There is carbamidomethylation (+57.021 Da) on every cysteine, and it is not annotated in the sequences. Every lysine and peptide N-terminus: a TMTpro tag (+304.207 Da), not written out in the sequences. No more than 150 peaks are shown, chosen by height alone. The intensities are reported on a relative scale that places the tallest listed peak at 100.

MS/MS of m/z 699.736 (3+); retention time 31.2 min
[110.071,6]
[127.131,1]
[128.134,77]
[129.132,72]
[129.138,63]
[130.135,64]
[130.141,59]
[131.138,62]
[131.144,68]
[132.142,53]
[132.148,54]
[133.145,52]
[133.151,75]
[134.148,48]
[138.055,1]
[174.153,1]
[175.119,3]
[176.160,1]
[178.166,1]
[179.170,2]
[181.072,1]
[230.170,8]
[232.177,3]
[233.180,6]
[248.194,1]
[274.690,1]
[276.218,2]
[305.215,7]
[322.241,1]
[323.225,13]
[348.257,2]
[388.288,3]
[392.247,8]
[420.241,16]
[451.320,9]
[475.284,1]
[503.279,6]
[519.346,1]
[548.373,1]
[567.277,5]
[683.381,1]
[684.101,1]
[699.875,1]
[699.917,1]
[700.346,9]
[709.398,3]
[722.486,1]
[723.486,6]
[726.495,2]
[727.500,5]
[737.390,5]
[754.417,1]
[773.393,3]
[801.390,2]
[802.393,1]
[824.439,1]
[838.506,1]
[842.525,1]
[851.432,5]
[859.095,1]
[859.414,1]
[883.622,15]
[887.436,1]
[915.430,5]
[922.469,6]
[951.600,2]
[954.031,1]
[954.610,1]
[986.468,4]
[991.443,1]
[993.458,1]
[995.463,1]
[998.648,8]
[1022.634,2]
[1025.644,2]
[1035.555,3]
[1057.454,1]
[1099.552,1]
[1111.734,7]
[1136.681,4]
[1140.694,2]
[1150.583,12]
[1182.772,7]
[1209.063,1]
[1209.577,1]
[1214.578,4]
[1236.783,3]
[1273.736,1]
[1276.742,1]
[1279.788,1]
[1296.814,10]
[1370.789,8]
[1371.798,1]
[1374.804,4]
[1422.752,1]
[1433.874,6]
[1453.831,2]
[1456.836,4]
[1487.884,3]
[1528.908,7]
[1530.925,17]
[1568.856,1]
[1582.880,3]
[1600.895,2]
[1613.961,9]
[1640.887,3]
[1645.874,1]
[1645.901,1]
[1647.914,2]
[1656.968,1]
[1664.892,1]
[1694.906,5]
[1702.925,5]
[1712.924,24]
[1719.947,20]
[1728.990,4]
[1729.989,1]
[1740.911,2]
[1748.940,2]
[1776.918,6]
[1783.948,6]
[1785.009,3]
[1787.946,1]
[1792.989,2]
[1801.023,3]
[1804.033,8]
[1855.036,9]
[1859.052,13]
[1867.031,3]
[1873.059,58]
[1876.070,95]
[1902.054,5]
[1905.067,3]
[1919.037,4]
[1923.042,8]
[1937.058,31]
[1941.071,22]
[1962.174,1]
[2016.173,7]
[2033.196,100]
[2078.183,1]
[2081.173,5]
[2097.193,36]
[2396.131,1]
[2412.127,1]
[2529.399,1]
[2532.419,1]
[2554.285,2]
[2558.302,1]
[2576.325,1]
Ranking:
1. DM[Oxidation]PHNALDKK (very high, 99%)
Mods: oxidation on M2 | Monoisotopic mass: 2096.1870 Da | Cleavages seen: 9 of 9 | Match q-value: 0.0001 | Organism: Rattus norvegicus | Neutral mass: 2096.186 Da
Peak labels: y1 (451.320) | y2 (883.622) | y3 (998.648) | y4 (1111.734) | y5 (1182.772) | y6 (1296.814) | y7 (1433.874) | y8 (1530.925) | b1 (420.241) | b2 (567.277) | b4 (801.390) | b5 (915.430) | b6 (986.468) | b7 (1099.552) | b8 (1214.578) | y6-NH3 (1279.788) | y9-CH4SO (1613.961) | b2-CH4SO (503.279) | b4-CH4SO (737.390) | b5-CH4SO (851.432) | b6-CH4SO (922.469) | b7-CH4SO (1035.555) | b8-CH4SO (1150.583) | b9-CH4SO (1582.880) | a1 (392.247) | a4 (773.393) | a5 (887.436) | p (2097.193) | imm(H) (110.071) | intact tag (305.215) | reporter (127.131) | reporter (128.134) | reporter (129.132) | reporter (129.138) | reporter (130.135) | reporter (130.141) | reporter (131.138) | reporter (131.144) | reporter (132.142) | reporter (132.148) | reporter (133.145) | reporter (133.151) | reporter (134.148) | b4 13C (802.393)

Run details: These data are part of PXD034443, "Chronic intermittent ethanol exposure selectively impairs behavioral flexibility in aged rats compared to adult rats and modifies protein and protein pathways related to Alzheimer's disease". The sample is from Rattus norvegicus. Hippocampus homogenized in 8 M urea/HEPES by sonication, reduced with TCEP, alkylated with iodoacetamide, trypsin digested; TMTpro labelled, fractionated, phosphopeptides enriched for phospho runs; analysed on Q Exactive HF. Sample details: material: hippocampus; time: aged (70 weeks old at start); tmt mix: ethanol gavage and water gavage rats; fraction: 3. Digested with trypsin. MS instrument: Q Exactive HF.